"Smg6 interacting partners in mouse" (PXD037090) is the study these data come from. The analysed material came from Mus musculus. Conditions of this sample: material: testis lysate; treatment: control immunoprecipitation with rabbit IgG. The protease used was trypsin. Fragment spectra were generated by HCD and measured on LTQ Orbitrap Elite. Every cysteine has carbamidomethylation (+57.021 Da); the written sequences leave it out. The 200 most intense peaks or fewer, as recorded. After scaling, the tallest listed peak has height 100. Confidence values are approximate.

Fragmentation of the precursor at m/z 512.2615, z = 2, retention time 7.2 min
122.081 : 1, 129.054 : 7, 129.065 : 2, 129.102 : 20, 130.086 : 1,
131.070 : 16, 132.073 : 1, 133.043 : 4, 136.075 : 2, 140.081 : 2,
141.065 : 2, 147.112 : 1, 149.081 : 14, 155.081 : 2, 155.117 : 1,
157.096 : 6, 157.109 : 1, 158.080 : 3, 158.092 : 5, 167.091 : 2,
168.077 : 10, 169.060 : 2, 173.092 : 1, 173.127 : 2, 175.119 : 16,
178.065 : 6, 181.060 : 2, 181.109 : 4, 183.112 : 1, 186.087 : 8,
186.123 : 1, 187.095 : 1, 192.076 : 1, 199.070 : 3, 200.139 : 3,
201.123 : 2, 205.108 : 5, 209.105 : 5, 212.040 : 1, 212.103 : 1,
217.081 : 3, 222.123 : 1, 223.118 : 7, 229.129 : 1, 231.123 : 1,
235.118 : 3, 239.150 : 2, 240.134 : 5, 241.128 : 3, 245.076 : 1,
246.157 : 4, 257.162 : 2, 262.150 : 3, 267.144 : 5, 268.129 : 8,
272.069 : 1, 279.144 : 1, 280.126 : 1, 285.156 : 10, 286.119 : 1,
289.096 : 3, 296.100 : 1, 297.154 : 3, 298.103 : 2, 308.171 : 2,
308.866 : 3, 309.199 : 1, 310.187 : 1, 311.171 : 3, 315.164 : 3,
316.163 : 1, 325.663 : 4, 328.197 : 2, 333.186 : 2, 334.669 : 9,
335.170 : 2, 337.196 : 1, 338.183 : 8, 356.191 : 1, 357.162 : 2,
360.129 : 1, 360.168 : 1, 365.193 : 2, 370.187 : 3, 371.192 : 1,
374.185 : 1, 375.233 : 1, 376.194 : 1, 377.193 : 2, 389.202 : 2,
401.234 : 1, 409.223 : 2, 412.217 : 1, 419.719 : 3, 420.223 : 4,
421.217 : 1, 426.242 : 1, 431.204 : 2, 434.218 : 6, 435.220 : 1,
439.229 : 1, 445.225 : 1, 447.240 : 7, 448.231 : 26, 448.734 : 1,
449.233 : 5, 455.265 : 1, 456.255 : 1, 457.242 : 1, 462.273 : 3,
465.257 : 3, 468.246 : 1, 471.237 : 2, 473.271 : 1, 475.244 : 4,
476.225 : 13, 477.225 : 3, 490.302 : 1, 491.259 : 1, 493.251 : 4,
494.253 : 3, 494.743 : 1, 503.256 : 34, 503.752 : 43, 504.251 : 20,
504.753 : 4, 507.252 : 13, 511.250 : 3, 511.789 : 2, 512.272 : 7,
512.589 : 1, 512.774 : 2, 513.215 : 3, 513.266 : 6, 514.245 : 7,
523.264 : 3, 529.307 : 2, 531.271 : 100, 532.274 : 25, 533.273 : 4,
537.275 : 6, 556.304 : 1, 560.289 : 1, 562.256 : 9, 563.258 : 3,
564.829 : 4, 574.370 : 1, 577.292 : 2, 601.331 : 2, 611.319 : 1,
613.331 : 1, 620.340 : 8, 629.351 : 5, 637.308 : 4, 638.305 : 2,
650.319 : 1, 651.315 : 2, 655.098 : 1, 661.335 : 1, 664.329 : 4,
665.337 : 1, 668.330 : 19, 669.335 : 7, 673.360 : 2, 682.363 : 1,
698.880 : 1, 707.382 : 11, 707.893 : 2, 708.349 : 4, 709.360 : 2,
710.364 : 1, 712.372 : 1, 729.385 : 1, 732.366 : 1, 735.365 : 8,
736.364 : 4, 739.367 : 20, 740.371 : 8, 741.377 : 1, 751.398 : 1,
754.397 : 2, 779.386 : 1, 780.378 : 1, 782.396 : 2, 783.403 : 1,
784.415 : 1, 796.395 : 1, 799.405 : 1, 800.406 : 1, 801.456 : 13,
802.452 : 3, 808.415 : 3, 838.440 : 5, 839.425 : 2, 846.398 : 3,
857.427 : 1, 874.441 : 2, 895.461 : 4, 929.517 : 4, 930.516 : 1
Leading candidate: QGVAHPGMAR [0.99]
PTMs: none
Elemental formula: C42H70N16O12S
Calculated monoisotopic mass: 1022.5080 Da
Precursor error: +0.5 ppm
Intensity explained: 58%
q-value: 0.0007
Species: Mus musculus
Precursor neutral mass: 1022.508 Da
Peak annotations:
129.10,internal-GV-CO
155.08,internal-PG
157.10,internal-GV
157.11,y1-H2O
158.09,a2
168.08,b2-H2O
169.06,b2-NH3
175.12,y1
181.11,internal-AH-CO
186.09,b2
209.11,internal-AH
229.13,y2-NH3
235.12,internal-HP
246.16,y2
257.16,a3
267.14,b3-H2O
268.13,b3-NH3
285.16,b3
308.17,internal-VAH
315.16,b7-H2O++
328.20,a4
334.67,y6++
335.17,y6++ 13C
338.18,b4-H2O
356.19,b4
357.16,internal-PGMA
360.17,y3-NH3
365.19,internal-GVAH
370.19,y7++
377.19,y3
419.72,y8++
434.22,y4
435.22,y4 13C
448.23,y9++
448.73,y9++ 13C
465.26,a5
475.24,b5-H2O
476.23,b5-NH3
477.23,b5-NH3 13C
493.25,b5
494.25,b5 13C
503.26,precursor-H2O++
503.75,precursor-NH3++
504.25,precursor-NH3++ 13C
504.75,precursor-NH3++ 13C2
514.25,y5-NH3
531.27,y5
532.27,y5 13C
533.27,y5 13C2
668.33,y6
669.34,y6 13C
739.37,y7
740.37,y7 13C
741.38,y7 13C2
838.44,y8
895.46,y9